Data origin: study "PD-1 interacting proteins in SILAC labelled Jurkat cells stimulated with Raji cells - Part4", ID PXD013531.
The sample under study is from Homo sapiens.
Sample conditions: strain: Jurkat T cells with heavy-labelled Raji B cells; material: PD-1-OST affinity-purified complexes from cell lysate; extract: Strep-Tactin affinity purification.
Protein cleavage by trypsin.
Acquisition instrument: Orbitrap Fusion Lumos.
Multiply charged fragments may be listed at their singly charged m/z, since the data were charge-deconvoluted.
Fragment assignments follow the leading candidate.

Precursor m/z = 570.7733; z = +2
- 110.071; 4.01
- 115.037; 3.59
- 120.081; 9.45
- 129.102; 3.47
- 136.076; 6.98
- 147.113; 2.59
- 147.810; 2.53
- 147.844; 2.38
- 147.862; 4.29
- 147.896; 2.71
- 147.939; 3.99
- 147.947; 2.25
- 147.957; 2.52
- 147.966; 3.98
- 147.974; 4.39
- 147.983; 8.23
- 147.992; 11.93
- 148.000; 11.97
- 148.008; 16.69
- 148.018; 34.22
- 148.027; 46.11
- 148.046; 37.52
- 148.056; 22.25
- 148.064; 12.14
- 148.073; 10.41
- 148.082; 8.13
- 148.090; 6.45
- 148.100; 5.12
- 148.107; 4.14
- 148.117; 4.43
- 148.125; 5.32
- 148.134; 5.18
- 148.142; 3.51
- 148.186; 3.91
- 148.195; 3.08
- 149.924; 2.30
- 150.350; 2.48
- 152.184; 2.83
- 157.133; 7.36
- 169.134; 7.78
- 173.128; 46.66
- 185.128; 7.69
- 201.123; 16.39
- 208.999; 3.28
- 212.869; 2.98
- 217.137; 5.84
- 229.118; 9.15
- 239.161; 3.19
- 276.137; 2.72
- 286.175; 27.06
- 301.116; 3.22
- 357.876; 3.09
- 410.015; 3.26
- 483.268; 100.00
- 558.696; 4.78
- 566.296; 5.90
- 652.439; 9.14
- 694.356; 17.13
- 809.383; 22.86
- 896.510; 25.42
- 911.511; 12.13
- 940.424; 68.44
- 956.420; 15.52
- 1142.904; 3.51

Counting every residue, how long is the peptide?
9 amino acid residues.

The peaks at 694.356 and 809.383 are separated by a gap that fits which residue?
Peak-to-peak difference 115.027; matches aspartate (D), residue mass 115.027.

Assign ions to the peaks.
185.128 is y1; 566.296 is y4; 694.356 is y5; 809.383 is y6; 940.424 is y7; 201.123 is b2; 956.420 is b8; 173.128 is a2; 120.081 is Imm-F; 136.076 is Imm-Y

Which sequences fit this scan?
#1 SLMDQYFAR[Label:13C(6)15N(4)] (99%)

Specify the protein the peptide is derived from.
Eukaryotic translation initiation factor 4 gamma 2 (EIF4G2, P78344), residues 272 to 280.

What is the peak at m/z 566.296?
m/z 566.296 is labelled y4, which refers to the last 4 residues (YFAR), charge 1+.

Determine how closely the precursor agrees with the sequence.
Calculated m/z 570.7727 implies an error of +1.0 ppm.

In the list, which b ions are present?
b2 and b8.